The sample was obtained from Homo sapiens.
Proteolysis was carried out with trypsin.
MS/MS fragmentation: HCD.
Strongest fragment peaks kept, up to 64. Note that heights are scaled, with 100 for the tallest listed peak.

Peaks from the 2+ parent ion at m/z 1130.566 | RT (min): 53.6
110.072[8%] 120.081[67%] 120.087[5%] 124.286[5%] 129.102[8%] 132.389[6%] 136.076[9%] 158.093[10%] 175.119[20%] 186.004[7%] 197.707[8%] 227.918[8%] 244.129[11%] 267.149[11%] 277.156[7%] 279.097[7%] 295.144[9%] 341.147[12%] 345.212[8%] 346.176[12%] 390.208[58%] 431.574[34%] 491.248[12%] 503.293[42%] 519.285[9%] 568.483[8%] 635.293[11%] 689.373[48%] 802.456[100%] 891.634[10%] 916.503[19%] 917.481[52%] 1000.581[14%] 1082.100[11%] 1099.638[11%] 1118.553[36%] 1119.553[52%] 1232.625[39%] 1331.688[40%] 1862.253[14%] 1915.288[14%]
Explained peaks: 802.456: y6, 120.081: imm F, 390.208: y3, 917.481: y7, 689.373: y5, 503.293: y4, 1331.688: y11, 1232.625: y10, 175.119: y1, 491.248: VDYI internal, 244.129: SGV internal, 267.149: a2, 158.093: y1-NH3, 136.076: imm Y, 295.144: b2, 279.097: DY internal, 277.156: YI internal
Peptide: FFSGVDYIVISDN[Deamidated]LWISQR
Confidence: 0.99
Modified residues: deamidation on N13
Molecular formula: C106H154N24O31
Calculated mass: 2259.1212 Da
Explained intensity: 62%
Backbone bonds with an ion: 9 of 18
Protein's organism: Homo sapiens
Neutral mass: 2259.117 Da
Residues whose order the peaks leave open: S3-I8, I10-D12, S17-Q18